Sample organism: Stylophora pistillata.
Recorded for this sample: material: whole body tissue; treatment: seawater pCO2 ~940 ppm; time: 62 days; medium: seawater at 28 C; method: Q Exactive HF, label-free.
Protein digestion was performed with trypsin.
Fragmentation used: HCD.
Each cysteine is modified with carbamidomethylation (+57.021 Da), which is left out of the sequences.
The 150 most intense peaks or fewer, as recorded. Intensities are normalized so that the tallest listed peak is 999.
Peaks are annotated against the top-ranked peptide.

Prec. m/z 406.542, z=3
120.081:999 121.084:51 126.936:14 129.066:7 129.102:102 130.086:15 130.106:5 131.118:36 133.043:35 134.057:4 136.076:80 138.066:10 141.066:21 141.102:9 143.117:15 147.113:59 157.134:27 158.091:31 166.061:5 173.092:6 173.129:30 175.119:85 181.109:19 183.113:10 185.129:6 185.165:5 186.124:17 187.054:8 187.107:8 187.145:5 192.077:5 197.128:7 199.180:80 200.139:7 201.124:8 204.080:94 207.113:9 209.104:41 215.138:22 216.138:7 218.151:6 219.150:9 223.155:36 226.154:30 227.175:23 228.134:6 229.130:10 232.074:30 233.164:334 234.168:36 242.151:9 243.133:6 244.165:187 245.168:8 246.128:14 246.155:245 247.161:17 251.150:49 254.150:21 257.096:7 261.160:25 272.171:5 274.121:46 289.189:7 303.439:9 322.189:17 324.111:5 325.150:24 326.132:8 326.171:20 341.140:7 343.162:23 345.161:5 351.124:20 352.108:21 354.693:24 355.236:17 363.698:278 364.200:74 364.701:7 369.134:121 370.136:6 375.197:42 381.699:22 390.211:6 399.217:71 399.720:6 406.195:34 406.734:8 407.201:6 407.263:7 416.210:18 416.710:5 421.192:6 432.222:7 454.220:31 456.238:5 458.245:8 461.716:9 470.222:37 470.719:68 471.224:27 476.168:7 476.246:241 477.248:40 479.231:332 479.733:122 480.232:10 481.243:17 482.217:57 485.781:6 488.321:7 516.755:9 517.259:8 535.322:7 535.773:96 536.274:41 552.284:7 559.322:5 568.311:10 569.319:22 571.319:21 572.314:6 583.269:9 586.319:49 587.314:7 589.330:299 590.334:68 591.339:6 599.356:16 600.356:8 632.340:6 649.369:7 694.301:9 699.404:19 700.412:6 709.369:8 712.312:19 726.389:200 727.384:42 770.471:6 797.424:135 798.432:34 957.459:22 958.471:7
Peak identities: 120.081 [immonium F], 121.084 [immonium F iso1], 133.043 [immonium C(cam)], 158.091 [y1-NH3], 175.119 [y1], 181.109 [AH-CO internal], 187.145 [LT-CO internal], 197.128 [LT-H2O internal], 204.080 [CA-CO internal], 209.104 [AH internal], 215.138 [LT internal], 223.155 [HL-CO internal], 229.130 [y2-NH3], 232.074 [CA internal], 233.164 [a2], 234.168 [a2 iso1], 246.128 [IC-CO internal], 246.155 [y2], 247.161 [y2 iso1], 251.150 [HL internal], 261.160 [b2], 274.121 [IC internal], 322.189 [AHL internal], 345.161 [ICA internal], 354.693 [y6-H2O²⁺], 363.698 [y6²⁺], 364.200 [y6²⁺ iso1], 364.701 [y6²⁺ iso2], 369.134 [CAH internal], 370.136 [CAH internal iso1], 375.197 [y3], 390.211 [y7-H2O²⁺], 399.217 [y7²⁺], 399.720 [y7²⁺ iso1], 421.192 [b3], 470.222 [y8-H2O²⁺], 470.719 [y8-NH3²⁺], 471.224 [y8-NH3²⁺ iso1], 476.246 [y4], 477.248 [y4 iso1], 479.231 [y8²⁺], 479.733 [y8²⁺ iso1], 480.232 [y8²⁺ iso2], 481.243 [HLTE internal], 482.217 [ICAH internal], 535.773 [y9²⁺], 536.274 [y9²⁺ iso1], 571.319 [y5-H2O], 589.330 [y5], 590.334 [y5 iso1], 591.339 [y5 iso2], 709.369 [y6-NH3], 726.389 [y6], 797.424 [y7], 798.432 [y7 iso1], 957.459 [y8]
Putative IDs: {"FICAHLTEAR": "strong, 95%", "FICAHITEAR": "very weak, 5%"}
The sequence fits with Ile and with Leu.
Mods: only the fixed ones | Calculated monoisotopic mass: 1216.6023 Da | Cleavages seen: 9 of 9 | Precursor neutral mass: 1216.604 Da | Residues whose order the peaks leave open: none